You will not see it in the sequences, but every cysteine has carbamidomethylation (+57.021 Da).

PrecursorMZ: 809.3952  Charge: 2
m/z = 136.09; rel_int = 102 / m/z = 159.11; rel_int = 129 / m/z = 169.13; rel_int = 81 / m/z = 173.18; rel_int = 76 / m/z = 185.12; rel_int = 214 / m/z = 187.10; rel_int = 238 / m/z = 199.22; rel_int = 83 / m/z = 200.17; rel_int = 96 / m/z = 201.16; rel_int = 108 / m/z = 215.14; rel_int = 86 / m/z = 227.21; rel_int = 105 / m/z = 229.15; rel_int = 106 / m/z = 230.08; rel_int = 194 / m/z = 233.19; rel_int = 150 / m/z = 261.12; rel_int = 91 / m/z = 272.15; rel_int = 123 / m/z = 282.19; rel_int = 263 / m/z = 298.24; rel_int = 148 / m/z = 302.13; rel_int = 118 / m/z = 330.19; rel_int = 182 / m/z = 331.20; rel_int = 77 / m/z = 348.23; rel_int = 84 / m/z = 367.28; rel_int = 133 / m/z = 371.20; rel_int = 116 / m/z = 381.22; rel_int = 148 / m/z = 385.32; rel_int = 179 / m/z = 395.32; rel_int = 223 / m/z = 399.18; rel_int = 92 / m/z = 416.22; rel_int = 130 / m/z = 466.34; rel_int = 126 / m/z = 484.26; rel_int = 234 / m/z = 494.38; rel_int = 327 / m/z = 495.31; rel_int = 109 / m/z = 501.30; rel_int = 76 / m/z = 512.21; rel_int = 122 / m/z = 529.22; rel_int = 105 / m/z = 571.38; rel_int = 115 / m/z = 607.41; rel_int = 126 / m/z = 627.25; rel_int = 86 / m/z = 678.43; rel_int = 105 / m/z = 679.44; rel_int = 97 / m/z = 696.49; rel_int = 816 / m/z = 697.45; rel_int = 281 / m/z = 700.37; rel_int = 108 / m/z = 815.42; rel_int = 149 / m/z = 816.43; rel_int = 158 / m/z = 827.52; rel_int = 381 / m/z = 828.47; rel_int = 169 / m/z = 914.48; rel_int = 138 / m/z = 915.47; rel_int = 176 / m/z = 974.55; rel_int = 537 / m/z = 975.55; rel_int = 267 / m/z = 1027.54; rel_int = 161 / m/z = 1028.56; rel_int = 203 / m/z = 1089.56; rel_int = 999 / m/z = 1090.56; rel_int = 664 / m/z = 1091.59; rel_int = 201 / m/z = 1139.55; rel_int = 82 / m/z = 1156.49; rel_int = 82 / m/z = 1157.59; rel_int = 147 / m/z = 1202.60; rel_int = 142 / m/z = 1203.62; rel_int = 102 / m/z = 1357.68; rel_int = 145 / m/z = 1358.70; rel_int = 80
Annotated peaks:
mz,ion
185.12,y1
272.15,y2
385.32,y3
696.49,y6
827.52,y7
974.55,y8
1089.56,y9
1202.60,y10
187.10,b2
302.13,b3
416.22,b4
529.22,b5
367.28,y3-H2O
678.43,y6-H2O
169.13,b2-H2O
399.18,b4-NH3
512.21,b5-NH3
627.25,b6-NH3
159.11,a2
501.30,a5
697.45,y6 M+1
828.47,y7 M+1
975.55,y8 M+1
1090.56,y9 M+1
1203.62,y10 M+1
Shortlist:
1. GEDNIDFMPTILSR[+10.0083] (confidence 99%)
Mods: a heavy SILAC label on R14
Chemical formula: C63[13C]6H110N14[15N]4O24S
From protein: DNA replication licensing factor MCM5 (MCM5, P33992)
Protein positions: 500-513
Order not fixed by the main ion series: G1-E2, P9-I11

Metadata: The sample material stems from Homo sapiens. Spectra were acquired on Orbitrap Fusion. The fragment scans are low resolution (about ±0.5 m/z).